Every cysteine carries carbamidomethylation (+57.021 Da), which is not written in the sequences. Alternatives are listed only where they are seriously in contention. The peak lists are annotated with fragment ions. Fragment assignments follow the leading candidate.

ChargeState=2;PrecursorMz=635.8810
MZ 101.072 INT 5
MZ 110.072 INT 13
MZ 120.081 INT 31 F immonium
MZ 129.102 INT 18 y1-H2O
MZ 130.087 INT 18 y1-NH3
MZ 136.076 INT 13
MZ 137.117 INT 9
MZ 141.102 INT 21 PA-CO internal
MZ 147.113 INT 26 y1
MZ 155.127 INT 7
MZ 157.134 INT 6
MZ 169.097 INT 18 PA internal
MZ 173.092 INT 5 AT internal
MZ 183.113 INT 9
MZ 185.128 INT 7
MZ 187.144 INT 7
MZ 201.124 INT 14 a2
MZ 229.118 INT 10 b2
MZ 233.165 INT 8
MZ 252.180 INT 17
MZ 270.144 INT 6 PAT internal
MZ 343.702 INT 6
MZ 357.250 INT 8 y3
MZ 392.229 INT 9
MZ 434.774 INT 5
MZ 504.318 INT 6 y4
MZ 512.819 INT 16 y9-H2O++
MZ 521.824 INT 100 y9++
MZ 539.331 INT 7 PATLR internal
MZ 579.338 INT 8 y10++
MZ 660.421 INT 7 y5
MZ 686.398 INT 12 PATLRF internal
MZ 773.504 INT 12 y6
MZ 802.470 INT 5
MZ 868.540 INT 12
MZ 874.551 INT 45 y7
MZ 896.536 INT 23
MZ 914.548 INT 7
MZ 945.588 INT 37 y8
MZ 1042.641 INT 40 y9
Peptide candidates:
- LDPATLRFPLK [99%]
Calculated mass: 1269.7445 Da
Explained intensity: 73%
Bond coverage: 9 of 10
Species: Homo sapiens
Measured neutral mass: 1269.747 Da
Stretches of unproven order: P9-L10

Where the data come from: Source species: Homo sapiens. The digestion used trypsin. The fragments were produced by HCD.